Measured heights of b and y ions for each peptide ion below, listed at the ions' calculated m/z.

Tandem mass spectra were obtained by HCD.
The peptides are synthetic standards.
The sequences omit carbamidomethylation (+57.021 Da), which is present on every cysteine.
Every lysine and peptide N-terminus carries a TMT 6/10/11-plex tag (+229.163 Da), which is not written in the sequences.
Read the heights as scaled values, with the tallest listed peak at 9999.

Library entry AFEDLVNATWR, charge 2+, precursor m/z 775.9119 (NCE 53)
(175.119 3701) y1
(301.207 3899) b1
(361.198 800) y2
(448.276 1400) b2
(462.246 200) y3
(533.283 200) y4
(577.318 1500) b3
(647.326 200) y5
(692.345 9999) b4
(805.429 1700) b5
(859.478 400) y7
(904.498 300) b6
(1018.541 100) b7

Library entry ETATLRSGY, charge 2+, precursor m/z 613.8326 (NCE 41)
(182.081 3371) y1
(239.103 1976) y2
(326.135 698) y3
(359.213 3952) b1
(451.269 1628) b6++
(460.260 3488) b2
(482.236 1047) y4
(523.296 814) b8++
(531.298 6396) b3
(595.320 930) y5
(632.345 9999) b4
(696.367 698) y6
(745.429 2673) b5
(767.405 1628) y7
(868.452 3720) y8

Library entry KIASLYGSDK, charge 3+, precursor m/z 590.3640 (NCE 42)
(294.218 4299) b1++
(350.760 3601) b2++
(376.276 7797) y1
(386.278 7099) b3++
(429.794 9999) b4++
(486.336 2600) b5++
(491.303 1500) y2
(567.868 800) b6++
(578.335 1600) y3
(587.428 1899) b1
(596.379 600) b7++
(635.356 4299) y4
(639.895 200) b8++
(697.408 700) b9++
(700.512 600) b2
(771.549 900) b3
(798.419 2199) y5
(858.581 1200) b4
(911.504 500) y6
(971.665 400) b5
(998.536 700) y7
(1069.573 500) y8
(1134.729 100) b6
(1182.657 300) y9
(1191.750 200) b7